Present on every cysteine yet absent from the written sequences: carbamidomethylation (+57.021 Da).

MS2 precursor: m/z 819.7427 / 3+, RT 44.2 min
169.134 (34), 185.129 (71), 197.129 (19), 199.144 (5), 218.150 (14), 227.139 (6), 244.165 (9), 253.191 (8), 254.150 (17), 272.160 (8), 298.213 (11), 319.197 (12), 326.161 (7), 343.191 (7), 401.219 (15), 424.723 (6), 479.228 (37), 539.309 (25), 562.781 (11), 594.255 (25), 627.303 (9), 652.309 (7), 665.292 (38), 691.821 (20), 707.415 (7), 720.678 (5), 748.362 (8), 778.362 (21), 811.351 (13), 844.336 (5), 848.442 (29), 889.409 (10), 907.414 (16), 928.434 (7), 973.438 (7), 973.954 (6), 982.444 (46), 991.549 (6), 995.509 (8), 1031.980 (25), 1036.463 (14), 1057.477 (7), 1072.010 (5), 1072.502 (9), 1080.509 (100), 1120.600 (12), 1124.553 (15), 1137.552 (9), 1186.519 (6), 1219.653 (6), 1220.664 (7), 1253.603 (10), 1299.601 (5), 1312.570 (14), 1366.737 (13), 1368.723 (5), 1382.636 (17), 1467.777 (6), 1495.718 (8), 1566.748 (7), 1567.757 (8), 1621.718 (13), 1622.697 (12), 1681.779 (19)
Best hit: LALPVWRPPDFEEELADCTAK
Probability correct: 0.99
Theoretical neutral mass: 2456.2046 Da | Intensity explained: 57% | Neutral mass: 2456.206 Da
Peak annotations: 169.13 is internal-PV-CO | 185.13 is b2 | 197.13 is internal-PV | 218.15 is y2 | 298.21 is b3 | 319.20 is y3 | 479.23 is y4 | 539.31 is internal-PVWR | 594.26 is y5 | 665.29 is y6 | 720.68 is y18^3 | 811.35 is y14^2 | 889.41 is y15^2 | 907.41 is y8 | 973.44 is y16-H2O^2 | 982.44 is y16^2 | 1031.98 is y17^2 | 1036.46 is y9 | 1080.51 is y18^2 | 1312.57 is y11 | 1621.72 is y14

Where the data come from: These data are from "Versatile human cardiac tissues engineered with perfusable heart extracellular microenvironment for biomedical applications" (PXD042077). The sample is from Sus scrofa domesticus. Experimental condition: material: decellularized heart extracellular matrix hydrogel. Peptides were generated by digestion with trypsin. Note that the data were acquired on Q Exactive HF with HCD fragmentation.